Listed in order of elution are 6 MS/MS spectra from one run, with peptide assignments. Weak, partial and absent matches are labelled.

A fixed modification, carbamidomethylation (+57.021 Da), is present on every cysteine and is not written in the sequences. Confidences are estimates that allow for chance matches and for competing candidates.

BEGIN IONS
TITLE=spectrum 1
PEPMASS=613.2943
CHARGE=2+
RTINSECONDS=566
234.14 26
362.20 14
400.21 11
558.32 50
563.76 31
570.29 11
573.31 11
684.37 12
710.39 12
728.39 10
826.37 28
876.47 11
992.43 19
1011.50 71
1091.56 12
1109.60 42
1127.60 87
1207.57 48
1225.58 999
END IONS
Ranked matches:
1. VDGKTS(+79.97)PVQSK (confidence 0.80)
2. VDGKT(+79.97)SPVQSK (confidence 0.15)
Fragment annotation under the best match: y2 at 234.14 | y3 at 362.20 | b4 at 400.21 | y5 at 558.32 | y10++ at 563.76 | b6-H3PO4 at 570.29 | y7-H3PO4 at 728.39 | y7 at 826.37 | b9 at 992.43 | y9 at 1011.50 | precursor at 1225.58

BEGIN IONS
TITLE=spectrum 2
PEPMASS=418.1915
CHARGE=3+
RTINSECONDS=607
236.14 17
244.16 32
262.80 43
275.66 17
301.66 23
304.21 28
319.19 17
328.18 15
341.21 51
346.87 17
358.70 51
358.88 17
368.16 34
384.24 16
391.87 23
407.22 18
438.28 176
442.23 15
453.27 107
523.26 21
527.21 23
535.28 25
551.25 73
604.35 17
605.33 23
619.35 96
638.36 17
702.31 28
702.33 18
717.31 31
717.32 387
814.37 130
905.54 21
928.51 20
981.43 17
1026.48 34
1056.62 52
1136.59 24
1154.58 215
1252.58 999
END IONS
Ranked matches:
1. RRAS(+79.97)PS(+79.97)PPPK (confidence 0.99)
Bonds covered: 3 of 9 | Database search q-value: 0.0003
Fragment annotation: b5-H3PO4++ at 275.66 | b3 at 384.24 | y4 at 438.28 | b4-H3PO4 at 453.27 | b4 at 551.25 | y6-H3PO4 at 604.35 | y6 at 702.31 | b6-H3PO4 at 717.32 | b7-H3PO4 at 814.37

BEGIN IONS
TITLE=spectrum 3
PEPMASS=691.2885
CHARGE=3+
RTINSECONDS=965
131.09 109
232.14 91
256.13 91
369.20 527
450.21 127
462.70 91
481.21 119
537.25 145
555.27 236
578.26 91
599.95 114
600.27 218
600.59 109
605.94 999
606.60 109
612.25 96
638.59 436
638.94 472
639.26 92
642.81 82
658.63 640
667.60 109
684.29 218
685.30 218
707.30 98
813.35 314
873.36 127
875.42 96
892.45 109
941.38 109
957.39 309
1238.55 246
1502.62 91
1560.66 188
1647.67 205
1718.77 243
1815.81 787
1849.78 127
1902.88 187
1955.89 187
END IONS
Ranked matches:
1. ASPASGHQLS(+79.97)DQEEADHGR (confidence 0.95)
Bonds covered: 8 of 18
Fragment annotation: y2 at 232.14 | b3 at 256.13 | y3 at 369.20 | internal PASGH at 450.21 | y8-NH3++ at 462.70 | y5-H2O at 537.25 | y5 at 555.27 | precursor-H3PO4+++ at 658.63 | y6 at 684.29 | y7 at 813.35 | y15++ at 873.36 | y17++ at 957.39 | y11-H3PO4 at 1238.55 | y14-H3PO4 at 1560.66 | y16-H3PO4 at 1718.77 | y17-H3PO4 at 1815.81

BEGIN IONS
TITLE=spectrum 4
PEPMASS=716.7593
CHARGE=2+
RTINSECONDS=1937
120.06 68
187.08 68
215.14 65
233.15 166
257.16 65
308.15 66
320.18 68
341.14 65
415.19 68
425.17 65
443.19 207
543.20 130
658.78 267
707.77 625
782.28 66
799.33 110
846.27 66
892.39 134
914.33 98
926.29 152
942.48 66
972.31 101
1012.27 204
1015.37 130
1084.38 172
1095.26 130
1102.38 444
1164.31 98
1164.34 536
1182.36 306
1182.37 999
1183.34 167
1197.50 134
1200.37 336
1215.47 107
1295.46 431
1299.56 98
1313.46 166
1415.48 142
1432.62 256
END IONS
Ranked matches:
1. AGGAGEGS(+79.97)DDDTSLT (confidence 0.85)
2. AGGAGEGSDDDT(+79.97)SLT (confidence 0.05)
Bonds covered: 4 of 14
Fragment annotation under the best match: y1 at 120.06 | y2-H2O at 215.14 | y2 at 233.15 | y3 at 320.18 | a6 at 415.19 | b6-H2O at 425.17 | b6 at 443.19 | b11-H3PO4 at 914.33 | y9-H2O at 972.31 | b12-H3PO4 at 1015.37 | b13-H3PO4 at 1102.38 | b13-H2O at 1182.36 | b13 at 1200.37 | b14-H3PO4 at 1215.47 | b14-H2O at 1295.46 | b14 at 1313.46

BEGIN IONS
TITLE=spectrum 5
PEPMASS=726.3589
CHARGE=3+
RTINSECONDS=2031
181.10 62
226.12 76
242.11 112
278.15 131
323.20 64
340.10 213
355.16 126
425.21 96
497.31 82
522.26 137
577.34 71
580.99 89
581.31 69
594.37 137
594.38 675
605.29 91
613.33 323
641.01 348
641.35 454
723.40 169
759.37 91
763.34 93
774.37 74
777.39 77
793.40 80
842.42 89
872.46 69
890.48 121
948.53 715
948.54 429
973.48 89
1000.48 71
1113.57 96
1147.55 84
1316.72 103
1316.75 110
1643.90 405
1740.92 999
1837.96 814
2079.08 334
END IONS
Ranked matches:
1. S(+79.97)ATPPPTEPASLPQEPPKPR (confidence 0.60)
2. SAT(+79.97)PPPTEPASLPQEPPKPR (confidence 0.25)
Fragment annotation under the best match: b3-H3PO4 at 242.11 | b3 at 340.10 | internal PQE at 355.16 | internal PPTE at 425.21 | internal PPPTE at 522.26 | y5-NH3 at 577.34 | y5 at 594.38 | y17+++ at 613.33 | y6 at 723.40 | y8 at 948.53 | y12 at 1316.72 | y15 at 1643.90 | y16 at 1740.92 | y17 at 1837.96

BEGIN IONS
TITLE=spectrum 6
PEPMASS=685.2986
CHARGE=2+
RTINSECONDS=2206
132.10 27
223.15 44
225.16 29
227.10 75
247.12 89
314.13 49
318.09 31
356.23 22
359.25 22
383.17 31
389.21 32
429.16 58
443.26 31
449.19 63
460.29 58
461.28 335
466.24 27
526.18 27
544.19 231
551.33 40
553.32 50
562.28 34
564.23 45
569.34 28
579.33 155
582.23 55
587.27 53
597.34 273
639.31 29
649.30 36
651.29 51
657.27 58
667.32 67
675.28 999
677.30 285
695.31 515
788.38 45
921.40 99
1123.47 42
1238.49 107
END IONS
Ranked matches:
1. KNS(+79.97)ATIPESDDL (confidence 0.85)
Bonds covered: 5 of 11 | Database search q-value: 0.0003
Fragment annotation: y2 at 247.12 | internal SDD at 318.09 | y4 at 449.19 | internal PESDD at 544.19 | b5 at 582.23 | b6-H3PO4 at 597.34 | y6-H2O at 657.27 | y6 at 675.28 | b6-H2O at 677.30 | b6 at 695.31 | y7 at 788.38 | b8 at 921.40 | b10 at 1123.47 | b11 at 1238.49

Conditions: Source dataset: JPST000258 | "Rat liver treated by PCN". Source organism: Rattus rattus. Rats received repeated oral doses of the PXR agonist pregnenolone 16alpha-carbonitrile (PCN) for 7 days, and liver was analysed by transcriptomics, proteomics, phosphoproteomics and metabolomics to understand PXR roles in non-genotoxic signalling and energy homeostasis. Homogenate supernatant, membrane and cytosolic fractions were analysed. Proteolysis: trypsin. MS/MS acquired on TripleTOF 5600.